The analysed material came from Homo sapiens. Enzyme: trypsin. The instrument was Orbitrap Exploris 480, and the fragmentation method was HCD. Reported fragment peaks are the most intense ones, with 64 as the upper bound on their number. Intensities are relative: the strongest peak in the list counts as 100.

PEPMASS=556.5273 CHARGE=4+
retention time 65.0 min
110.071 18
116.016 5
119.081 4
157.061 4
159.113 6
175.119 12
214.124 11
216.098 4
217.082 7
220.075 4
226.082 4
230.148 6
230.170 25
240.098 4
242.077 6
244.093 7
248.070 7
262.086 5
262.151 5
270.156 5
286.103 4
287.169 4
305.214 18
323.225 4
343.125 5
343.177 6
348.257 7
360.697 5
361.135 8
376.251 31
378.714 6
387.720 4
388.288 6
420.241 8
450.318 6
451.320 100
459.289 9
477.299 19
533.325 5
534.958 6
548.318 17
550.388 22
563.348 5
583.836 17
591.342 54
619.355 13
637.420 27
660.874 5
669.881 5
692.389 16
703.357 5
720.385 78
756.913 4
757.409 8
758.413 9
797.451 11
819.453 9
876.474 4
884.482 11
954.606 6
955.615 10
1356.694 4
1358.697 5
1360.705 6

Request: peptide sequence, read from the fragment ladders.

The neutral mass is 2222.080 Da for the 4+ precursor at m/z 556.5273.

Starting from water plus a proton (19.018), the y series reads from the C-terminus:
y1 451.320: +432.302 = K(+304.21)
y2 550.388: +99.068 = V
y3 637.420: +87.032 = S
y4 797.451: +160.031 = C(+57.02)
y5 884.482: +87.031 = S
Taking the last y ion from MH+ leaves 1338.61 = unidentified residues

b ladder from the N-terminus, baseline proton = 1.007:
b1 376.251: +375.244 = A with the terminal +304.21
b2 477.299: +101.048 = T
b3 591.342: +114.043 = N
b4 720.385: +129.043 = E
b5 819.453: +99.068 = V
b6 876.474: +57.021 = G

Joining the ladders at b 876.474 and y 884.482: 463.14 = unidentified residues

What the steps support is (+304.21)-ATNEVG[gap 463.14]SC(+57.02)SVK(+304.21); they leave the rest open.

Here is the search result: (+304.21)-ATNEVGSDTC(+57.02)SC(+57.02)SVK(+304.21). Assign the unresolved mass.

Gap 463.14 -> SDTC(+57.02) (463.137)
Peptide mass: 2222.080 Da (calculated).

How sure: 99%
Fragment annotation:
mz,ion
216.098,int. TN
217.082,int. DT
220.075,int. C(+57.02)S-CO
226.082,int. NE-H2O
244.093,int. NE
248.070,int. C(+57.02)S
262.086,int. TC(+57.02)
305.214,cleaved tag
348.257,a1
361.135,int. GSDT
376.251,b1
451.320,y1
459.289,b2-H2O
477.299,b2
550.388,y2
563.348,a3
591.342,b3
637.420,y3
692.389,a4
703.357,b4-NH3
720.385,b4
797.451,y4
819.453,b5
876.474,b6
884.482,y5